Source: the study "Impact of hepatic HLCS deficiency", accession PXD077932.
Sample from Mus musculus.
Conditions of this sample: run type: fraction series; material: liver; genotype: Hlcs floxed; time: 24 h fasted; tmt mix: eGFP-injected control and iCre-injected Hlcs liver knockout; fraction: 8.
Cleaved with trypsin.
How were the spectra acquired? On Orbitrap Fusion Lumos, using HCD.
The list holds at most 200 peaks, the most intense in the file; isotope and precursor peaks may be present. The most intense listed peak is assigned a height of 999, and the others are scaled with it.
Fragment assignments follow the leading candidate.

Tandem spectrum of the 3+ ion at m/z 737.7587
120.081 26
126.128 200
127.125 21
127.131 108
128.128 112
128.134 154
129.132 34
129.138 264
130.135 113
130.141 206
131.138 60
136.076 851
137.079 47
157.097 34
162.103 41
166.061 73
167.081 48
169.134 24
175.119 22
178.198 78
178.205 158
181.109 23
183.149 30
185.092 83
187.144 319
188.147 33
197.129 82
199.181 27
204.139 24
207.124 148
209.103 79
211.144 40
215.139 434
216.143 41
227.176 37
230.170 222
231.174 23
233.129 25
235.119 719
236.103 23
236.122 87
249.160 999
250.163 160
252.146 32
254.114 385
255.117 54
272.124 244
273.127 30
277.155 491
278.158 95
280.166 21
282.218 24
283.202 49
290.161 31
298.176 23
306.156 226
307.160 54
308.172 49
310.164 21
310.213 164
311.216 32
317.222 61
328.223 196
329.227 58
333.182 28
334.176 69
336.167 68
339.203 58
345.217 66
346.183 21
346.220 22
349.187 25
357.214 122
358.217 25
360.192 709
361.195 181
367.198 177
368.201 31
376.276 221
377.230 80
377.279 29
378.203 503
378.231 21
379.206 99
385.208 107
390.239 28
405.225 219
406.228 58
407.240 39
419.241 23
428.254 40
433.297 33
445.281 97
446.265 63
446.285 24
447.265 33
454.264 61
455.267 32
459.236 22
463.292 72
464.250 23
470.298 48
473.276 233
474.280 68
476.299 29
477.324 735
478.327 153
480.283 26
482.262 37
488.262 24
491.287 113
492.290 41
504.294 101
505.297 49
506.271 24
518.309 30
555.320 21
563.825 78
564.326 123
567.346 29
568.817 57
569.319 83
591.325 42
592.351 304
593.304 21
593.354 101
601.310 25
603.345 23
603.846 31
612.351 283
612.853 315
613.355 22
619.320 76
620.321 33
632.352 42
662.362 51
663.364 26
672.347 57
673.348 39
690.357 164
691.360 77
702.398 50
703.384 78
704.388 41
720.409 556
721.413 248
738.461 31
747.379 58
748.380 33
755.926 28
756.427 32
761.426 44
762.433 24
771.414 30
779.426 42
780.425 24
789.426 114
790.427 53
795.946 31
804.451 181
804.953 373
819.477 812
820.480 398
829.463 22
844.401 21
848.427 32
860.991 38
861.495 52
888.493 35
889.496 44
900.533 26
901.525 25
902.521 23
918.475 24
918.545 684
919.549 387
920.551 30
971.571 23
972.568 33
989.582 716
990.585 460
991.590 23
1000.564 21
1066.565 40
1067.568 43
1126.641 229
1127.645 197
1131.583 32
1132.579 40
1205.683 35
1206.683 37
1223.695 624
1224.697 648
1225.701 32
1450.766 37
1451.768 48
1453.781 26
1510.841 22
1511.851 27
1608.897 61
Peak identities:
m/z 376.276: y1
m/z 477.324: y2
m/z 592.351: y3
m/z 720.409: y4
m/z 819.477: y5
m/z 918.545: y6
m/z 989.582: y7
m/z 1126.641: y8
m/z 563.825: y8²⁺
m/z 1223.695: y9
m/z 612.351: y9²⁺
m/z 1510.841: y12
m/z 755.926: y12²⁺
m/z 804.451: y13²⁺
m/z 860.991: y14²⁺
m/z 277.155: b2
m/z 378.203: b3
m/z 491.287: b4
m/z 702.398: y4-H2O
m/z 703.384: y4-NH3
m/z 900.533: y6-H2O
m/z 971.571: y7-H2O
m/z 1205.683: y9-H2O
m/z 603.345: y9-H2O²⁺
m/z 795.946: y13-NH3²⁺
m/z 360.192: b3-H2O
m/z 473.276: b4-H2O
m/z 249.160: a2
m/z 463.292: a4
m/z 157.097: internal PS-CO
m/z 167.081: internal PS-H2O
m/z 181.109: internal HA-CO
m/z 183.149: internal LP-CO
m/z 185.092: internal PS
m/z 187.144: internal IT-CO
m/z 197.129: internal IT-H2O
m/z 199.181: internal LL-CO
m/z 207.124: internal PH-CO
m/z 209.103: internal HA
m/z 211.144: internal LP
m/z 215.139: internal IT
m/z 227.176: internal LL
m/z 235.119: internal PH
m/z 254.114: internal PSS-H2O
m/z 272.124: internal PSS
m/z 280.166: internal LPS-H2O
m/z 298.176: internal LPS
m/z 306.156: internal PHA
m/z 308.172: internal HAV
m/z 310.213: internal ITL-H2O
m/z 328.223: internal ITL
m/z 385.208: internal LPSS
m/z 405.225: internal PHAV
m/z 407.240: internal HAVV
m/z 419.241: internal LPHA
m/z 482.262: internal PSSLP
m/z 504.294: internal PHAVV
m/z 619.320: internal PSSLPH
m/z 632.352: internal PHAVVQ
m/z 136.076: immonium Y
m/z 230.170: whole tag
m/z 126.128: tag reporter
m/z 127.125: tag reporter
m/z 127.131: tag reporter
m/z 128.128: tag reporter
m/z 128.134: tag reporter
m/z 129.132: tag reporter
m/z 129.138: tag reporter
m/z 130.135: tag reporter
m/z 130.141: tag reporter
m/z 131.138: tag reporter
m/z 137.079: immonium Y M+1
m/z 188.147: internal IT-CO M+1
m/z 216.143: internal IT M+1
m/z 231.174: whole tag M+1
m/z 236.122: internal PH M+1
m/z 250.163: a2 M+1
m/z 255.117: internal PSS-H2O M+1
m/z 273.127: internal PSS M+1
m/z 278.158: b2 M+1
m/z 307.160: internal PHA M+1
m/z 311.216: internal ITL-H2O M+1
m/z 329.227: internal ITL M+1
m/z 361.195: b3-H2O M+1
m/z 377.279: y1 M+1
m/z 379.206: b3 M+1
m/z 406.228: internal PHAV M+1
m/z 474.280: b4-H2O M+1
m/z 478.327: y2 M+1
m/z 492.290: b4 M+1
m/z 505.297: internal PHAVV M+1
m/z 593.354: y3 M+1
m/z 603.846: y9-H2O²⁺ M+1
m/z 612.853: y9²⁺ M+1
m/z 613.355: y9²⁺ M+2
m/z 620.321: internal PSSLPH M+1
m/z 704.388: y4-NH3 M+1
m/z 721.413: y4 M+1
m/z 756.427: y12²⁺ M+1
m/z 820.480: y5 M+1
m/z 861.495: y14²⁺ M+1
m/z 919.549: y6 M+1
m/z 920.551: y6 M+2
m/z 990.585: y7 M+1
m/z 991.590: y7 M+2
m/z 1127.645: y8 M+1
m/z 1206.683: y9-H2O M+1
m/z 1224.697: y9 M+1
m/z 1225.701: y9 M+2
m/z 1511.851: y12 M+1
Assignment: YITLLPSSLPHAVVQDTK(tmt) [confident, 99%]
PTMs: a TMT 6/10/11-plex tag on K18
Theoretical neutral mass: 2210.2514 Da
Intensity explained: 82%
Bond coverage: 14 of 17
From protein: Cytochrome P450 2C44 (Cyp2c23, E9Q5K4)
Neutral mass: 2210.254 Da
Order taken from the database: Y1-I2, S7-L9